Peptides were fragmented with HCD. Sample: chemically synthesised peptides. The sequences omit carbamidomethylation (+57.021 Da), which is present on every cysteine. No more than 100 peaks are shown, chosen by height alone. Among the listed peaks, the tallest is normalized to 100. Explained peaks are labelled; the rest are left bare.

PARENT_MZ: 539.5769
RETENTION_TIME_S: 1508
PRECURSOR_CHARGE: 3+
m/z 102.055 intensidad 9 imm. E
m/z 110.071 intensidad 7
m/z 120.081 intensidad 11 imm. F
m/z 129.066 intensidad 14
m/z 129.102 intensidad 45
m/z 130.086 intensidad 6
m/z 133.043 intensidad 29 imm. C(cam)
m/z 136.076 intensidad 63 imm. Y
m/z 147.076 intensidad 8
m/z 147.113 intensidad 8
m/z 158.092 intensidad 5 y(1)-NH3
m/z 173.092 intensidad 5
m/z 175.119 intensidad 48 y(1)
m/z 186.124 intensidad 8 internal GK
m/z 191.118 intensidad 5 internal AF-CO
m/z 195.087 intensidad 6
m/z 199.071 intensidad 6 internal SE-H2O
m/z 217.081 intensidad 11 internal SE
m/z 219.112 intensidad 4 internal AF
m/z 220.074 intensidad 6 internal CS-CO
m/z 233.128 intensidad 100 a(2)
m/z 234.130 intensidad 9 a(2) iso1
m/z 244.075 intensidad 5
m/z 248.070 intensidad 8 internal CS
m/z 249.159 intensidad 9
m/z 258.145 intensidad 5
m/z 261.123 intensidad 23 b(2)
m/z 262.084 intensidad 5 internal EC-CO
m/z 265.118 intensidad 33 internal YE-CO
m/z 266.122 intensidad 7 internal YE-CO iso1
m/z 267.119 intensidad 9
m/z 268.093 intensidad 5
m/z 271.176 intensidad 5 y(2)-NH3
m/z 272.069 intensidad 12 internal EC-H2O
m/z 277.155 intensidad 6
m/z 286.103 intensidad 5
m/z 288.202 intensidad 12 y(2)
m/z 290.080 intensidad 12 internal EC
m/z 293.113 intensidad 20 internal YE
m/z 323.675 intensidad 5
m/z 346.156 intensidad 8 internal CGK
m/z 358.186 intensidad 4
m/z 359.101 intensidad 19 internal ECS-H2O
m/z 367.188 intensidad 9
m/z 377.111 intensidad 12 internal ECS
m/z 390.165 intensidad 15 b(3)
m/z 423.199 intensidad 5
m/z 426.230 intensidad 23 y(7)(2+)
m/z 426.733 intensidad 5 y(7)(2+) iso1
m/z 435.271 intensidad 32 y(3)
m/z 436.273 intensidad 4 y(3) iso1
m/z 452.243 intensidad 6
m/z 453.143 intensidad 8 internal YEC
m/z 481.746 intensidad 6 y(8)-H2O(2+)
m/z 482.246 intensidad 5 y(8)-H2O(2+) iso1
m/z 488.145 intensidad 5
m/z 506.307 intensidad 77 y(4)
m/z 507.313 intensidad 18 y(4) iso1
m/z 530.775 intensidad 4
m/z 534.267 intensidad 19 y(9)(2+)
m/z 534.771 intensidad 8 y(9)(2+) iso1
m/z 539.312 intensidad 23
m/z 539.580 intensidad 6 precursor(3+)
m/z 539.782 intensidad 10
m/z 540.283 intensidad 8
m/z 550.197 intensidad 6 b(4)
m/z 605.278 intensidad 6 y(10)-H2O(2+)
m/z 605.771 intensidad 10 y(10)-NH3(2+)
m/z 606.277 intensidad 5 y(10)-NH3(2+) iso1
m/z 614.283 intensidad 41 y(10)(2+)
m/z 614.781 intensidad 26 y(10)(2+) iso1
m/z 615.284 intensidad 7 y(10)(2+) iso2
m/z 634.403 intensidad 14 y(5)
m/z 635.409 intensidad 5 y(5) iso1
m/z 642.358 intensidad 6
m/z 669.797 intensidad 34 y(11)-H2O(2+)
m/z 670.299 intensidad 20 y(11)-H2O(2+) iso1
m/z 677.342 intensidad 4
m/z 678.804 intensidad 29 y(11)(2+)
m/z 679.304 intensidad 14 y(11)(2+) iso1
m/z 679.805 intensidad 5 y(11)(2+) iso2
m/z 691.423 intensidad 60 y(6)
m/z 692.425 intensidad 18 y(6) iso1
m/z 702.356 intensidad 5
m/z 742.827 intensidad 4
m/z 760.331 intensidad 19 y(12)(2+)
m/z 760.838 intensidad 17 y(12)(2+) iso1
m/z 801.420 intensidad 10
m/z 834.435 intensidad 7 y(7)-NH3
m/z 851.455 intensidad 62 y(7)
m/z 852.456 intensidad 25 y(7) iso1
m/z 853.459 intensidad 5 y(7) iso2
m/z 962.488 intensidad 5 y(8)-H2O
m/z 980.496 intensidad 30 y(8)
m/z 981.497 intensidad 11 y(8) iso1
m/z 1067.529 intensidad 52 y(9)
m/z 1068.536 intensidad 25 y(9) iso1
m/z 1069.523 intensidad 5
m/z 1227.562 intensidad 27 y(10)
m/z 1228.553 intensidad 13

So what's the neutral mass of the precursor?
Take the m/z, subtract 1.00728, multiply what remains by 3, and you get 1615.709 Da.

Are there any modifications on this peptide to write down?
No.

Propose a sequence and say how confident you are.
PYECSECGKAFIR, probability 0.99

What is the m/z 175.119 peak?
That peak, m/z 175.119, is y(1): the last residue (R), charge 1+.

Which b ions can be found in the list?
b2, b3 and b4.